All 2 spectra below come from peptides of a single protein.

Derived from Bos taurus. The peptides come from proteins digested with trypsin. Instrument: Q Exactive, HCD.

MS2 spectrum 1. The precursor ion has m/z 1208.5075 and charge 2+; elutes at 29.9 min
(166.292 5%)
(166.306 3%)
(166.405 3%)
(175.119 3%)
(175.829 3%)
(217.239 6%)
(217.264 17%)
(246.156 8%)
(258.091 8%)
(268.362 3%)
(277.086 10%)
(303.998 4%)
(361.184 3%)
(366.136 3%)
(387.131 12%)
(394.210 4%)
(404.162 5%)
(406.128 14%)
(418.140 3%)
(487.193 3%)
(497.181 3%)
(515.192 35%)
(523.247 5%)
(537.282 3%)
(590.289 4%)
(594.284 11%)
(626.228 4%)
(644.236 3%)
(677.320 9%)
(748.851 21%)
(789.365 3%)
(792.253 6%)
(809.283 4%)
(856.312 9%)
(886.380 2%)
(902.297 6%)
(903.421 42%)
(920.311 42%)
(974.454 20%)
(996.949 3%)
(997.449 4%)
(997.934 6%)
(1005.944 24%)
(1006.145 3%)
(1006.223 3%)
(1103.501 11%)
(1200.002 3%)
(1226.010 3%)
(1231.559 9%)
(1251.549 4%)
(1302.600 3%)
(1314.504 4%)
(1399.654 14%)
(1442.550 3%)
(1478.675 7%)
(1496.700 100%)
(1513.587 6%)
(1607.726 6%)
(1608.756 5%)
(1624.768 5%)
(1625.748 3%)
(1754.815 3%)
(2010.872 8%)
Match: M[+15.9949]EEPC[+57.0215]EQPPAQEAPESTQDAR (near certain, 99%)
Peaks accounted for:
- y1, 175.119
- y2, 246.156
- int. PC[+57.0215], 258.091
- b2, 277.086
- y3, 361.184
- int. EPC[+57.0215], 387.131
- int. QPPA, 394.210
- b3, 406.128
- int. C[+57.0215]EQ, 418.140
- int. PC[+57.0215]EQ, 515.192
- y5, 590.289
- int. PPAQEA, 594.284
- y6, 677.320
- y14 2+, 748.851
- b6, 792.253
- b7-CH4SO, 856.312
- y8-NH3, 886.380
- b7-H2O, 902.297
- y8, 903.421
- b7, 920.311
- y9, 974.454
- y18-H2O 2+, 996.949
- y18-NH3 2+, 997.449
- y18 2+, 1005.944
- y10, 1103.501
- precursor-NH3 2+, 1200.002
- y11, 1231.559
- y12, 1302.600
- y13, 1399.654
- b12, 1442.550
- y14-H2O, 1478.675
- y14, 1496.700
- b13, 1513.587
- y15-NH3, 1607.726
- y15, 1624.768
- y18, 2010.872

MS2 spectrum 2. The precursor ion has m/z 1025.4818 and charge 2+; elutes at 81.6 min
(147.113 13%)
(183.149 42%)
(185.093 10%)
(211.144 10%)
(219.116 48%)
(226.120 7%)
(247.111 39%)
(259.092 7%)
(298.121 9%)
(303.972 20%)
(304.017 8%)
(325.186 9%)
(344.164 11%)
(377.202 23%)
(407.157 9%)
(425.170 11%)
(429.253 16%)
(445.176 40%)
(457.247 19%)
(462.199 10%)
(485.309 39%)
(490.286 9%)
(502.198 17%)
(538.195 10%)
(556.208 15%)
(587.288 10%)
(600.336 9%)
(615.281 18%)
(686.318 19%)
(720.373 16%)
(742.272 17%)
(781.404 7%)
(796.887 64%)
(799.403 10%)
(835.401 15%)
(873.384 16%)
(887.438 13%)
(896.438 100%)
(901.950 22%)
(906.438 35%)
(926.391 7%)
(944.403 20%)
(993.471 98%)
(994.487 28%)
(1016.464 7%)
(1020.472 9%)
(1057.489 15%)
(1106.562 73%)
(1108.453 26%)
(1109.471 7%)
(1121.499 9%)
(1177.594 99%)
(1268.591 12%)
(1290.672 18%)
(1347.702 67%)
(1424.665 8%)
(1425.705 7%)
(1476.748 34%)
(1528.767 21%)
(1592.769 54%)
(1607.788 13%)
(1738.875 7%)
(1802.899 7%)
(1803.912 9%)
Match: EEPSMEGLALSADTEITEK (near certain, 99%)
Peaks accounted for:
- y1, 147.113
- int. PS, 185.093
- b2, 259.092
- y3, 377.202
- b4-H2O, 425.170
- int. EPSM, 445.176
- y4, 490.286
- int. PSMEG, 502.198
- b5-H2O, 556.208
- int. PSMEGL, 615.281
- y6, 720.373
- b7-H2O, 742.272
- y7, 835.401
- y17-H2O 2+, 887.438
- y17 2+, 896.438
- y8, 906.438
- b9-H2O, 926.391
- b9, 944.403
- y9, 993.471
- precursor-H2O 2+, 1016.464
- b10, 1057.489
- y10, 1106.562
- y11, 1177.594
- y12, 1290.672
- y13, 1347.702
- y14, 1476.748
- y15, 1607.788

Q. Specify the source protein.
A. A-kinase anchoring protein 12 (AKAP12, A0A3Q1MSB2).